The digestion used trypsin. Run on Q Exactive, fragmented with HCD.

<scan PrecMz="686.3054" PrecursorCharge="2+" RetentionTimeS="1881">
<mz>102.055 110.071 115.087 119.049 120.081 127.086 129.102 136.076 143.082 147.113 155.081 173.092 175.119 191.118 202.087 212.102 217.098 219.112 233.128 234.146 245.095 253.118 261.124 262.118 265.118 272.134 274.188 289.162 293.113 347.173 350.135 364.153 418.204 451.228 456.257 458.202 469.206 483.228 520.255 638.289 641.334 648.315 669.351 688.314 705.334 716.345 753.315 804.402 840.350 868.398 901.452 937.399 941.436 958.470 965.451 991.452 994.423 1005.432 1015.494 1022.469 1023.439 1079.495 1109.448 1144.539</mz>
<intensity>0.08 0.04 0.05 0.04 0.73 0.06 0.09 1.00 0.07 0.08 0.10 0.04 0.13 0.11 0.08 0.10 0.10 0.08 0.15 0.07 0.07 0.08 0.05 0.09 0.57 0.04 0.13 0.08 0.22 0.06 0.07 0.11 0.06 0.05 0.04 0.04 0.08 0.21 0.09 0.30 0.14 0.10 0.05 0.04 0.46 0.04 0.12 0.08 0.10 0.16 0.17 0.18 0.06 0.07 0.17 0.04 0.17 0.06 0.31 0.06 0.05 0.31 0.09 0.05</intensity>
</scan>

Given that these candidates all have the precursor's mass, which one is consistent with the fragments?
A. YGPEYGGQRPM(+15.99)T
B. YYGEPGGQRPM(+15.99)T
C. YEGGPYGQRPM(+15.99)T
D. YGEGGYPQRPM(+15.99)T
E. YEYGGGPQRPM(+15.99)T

Option C, YEGGPYGQRPM(+15.99)T. b and y ions with a match: 4 for A, 4 for B, 11 for C, 7 for D and 5 for E.

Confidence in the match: very likely, 95%
Ion assignments:
m/z 136.076: Y immonium
m/z 265.118: a_2
m/z 705.334: y_6
m/z 1079.495: y_10
m/z 1015.494: y_10-64
m/z 293.113: b_2
m/z 483.228: y_8^2+
m/z 965.451: y_8
m/z 901.452: y_8-64
m/z 868.398: y_7
m/z 233.128: int(PY-28)
m/z 641.334: y_6-64
m/z 364.153: y_3
m/z 648.315: y_5
m/z 212.102: int(GGP)
m/z 155.081: int(GP)
m/z 520.255: y_4
m/z 102.055: y_1-18
m/z 804.402: y_7-64
m/z 350.135: b_3
m/z 958.470: y_9-64
m/z 245.095: int(PM(+15.99))
m/z 1022.469: y_9
m/z 127.086: int(GP-28)
m/z 1144.539: y_11-64
m/z 261.124: int(PY)
m/z 451.228: y_8-64^2+
m/z 688.314: y_6-17
m/z 456.257: y_4-64